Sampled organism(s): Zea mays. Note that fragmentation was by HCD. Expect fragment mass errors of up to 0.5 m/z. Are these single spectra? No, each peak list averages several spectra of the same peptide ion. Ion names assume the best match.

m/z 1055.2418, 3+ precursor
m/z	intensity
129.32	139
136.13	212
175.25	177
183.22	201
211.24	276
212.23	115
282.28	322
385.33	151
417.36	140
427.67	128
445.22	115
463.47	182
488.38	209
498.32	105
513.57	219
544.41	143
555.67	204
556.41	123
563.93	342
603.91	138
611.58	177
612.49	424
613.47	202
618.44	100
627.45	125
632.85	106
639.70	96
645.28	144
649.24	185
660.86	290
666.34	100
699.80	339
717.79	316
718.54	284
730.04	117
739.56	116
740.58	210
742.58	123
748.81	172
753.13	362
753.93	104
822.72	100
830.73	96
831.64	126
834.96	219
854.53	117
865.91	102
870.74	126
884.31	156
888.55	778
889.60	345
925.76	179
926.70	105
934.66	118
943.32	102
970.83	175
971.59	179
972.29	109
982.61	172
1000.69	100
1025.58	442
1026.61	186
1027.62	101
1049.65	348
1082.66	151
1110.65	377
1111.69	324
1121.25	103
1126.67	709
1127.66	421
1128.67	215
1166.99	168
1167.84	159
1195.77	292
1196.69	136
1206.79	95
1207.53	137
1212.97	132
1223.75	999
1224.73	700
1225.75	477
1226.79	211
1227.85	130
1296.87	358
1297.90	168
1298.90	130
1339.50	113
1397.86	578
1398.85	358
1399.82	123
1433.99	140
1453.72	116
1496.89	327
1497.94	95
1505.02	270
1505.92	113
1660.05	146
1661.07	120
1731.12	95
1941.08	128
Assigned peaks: y1 = 175.25; y4 = 488.38; y7 = 831.64; y8 = 888.55; y9 = 1025.58; y9^2+ = 513.57; y10 = 1126.67; y10^2+ = 563.93; y11 = 1225.75; y12 = 1296.87; y13 = 1397.86; y13^2+ = 699.80; y14 = 1496.89; y15 = 1660.05; y15^2+ = 830.73; y16 = 1731.12; y16^2+ = 865.91; y18 = 1941.08; y23^2+ = 1212.97; b3 = 385.33; b4 = 498.32; b5 = 611.58; b6 = 740.58; b7 = 854.53; b8^2+ = 463.47; b9 = 982.61; b10 = 1110.65; b11^2+ = 612.49; b12^2+ = 660.86; b13 = 1433.99; b13^2+ = 717.79; b14 = 1505.02; b14^2+ = 753.13; b16^2+ = 884.31; b17^2+ = 934.66; b11-17 = 1206.79; a11 = 1195.77; b17-18^2+ or b8 = 925.76; a10 or y20-18^2+ = 1082.66; b11 or b23^2+ = 1223.75; parent-18^3+ = 1049.65; imm. Y = 136.13; y8 isotope = 889.60; y9 isotope = 1026.61; b10 isotope = 1111.69; y10 isotope = 1127.66; y11 isotope = 1226.79; y12 isotope = 1297.90; y13 isotope = 1398.85; y14 isotope = 1497.94; b14 isotope = 1505.92; y15 isotope = 1661.07
Peptide call: RVEILENAGQLPLAYVTAVTHGLTEIAER (confidence 99%)
PTMs: none
Formula: C140H231N39O44
Monoisotopic mass: 3162.7037 Da
Order not shown by the fragments: R1-E3, L23-E25, I26-E28